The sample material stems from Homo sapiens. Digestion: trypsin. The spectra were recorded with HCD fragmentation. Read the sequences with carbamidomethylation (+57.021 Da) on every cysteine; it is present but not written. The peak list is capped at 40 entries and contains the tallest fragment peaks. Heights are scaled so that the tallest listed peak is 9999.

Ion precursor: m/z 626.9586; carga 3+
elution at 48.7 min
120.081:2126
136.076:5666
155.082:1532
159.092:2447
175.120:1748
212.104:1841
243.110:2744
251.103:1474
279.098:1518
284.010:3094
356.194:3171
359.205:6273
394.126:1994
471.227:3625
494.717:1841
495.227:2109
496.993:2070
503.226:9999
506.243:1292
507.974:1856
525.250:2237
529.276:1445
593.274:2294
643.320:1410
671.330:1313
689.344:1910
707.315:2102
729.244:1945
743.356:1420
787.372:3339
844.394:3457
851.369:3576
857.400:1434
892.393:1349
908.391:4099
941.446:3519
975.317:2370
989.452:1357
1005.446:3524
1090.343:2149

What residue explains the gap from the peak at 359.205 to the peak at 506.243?
Taking the difference yields 147.038, in agreement with methionine (M) with oxidation, residue mass 147.035.

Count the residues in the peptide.
Residue count: 17.

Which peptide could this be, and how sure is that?
QNLWFANPGGSNSM[+15.9949]PSR, almost certain, 99%

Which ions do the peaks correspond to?
120.081  imm. F
155.082  int. PG
159.092  imm. W
175.120  y1
212.104  int. NP
243.110  b2
356.194  b3
359.205  y3
471.227  y10-CH4SO^2
494.717  y10-NH3^2
503.226  y10^2
506.243  y4
525.250  b4-NH3
529.276  y5-CH4SO
593.274  y5
643.320  y6-CH4SO
671.330  b5-H2O
689.344  b5
707.315  y6
743.356  b6-NH3
787.372  y8-CH4SO
844.394  y9-CH4SO
851.369  y8
857.400  b7-NH3
908.391  y9
941.446  y10-CH4SO
1005.446  y10

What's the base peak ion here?
m/z: 503.226 | Ion: y10^2 | Description: the last 10 residues (PGGSNSMPSR), charge 2+

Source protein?
Protein Smaug homolog 1 (SAMD4A, Q9UPU9), residues 639 to 655.

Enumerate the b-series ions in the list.
b2, b3 and b5.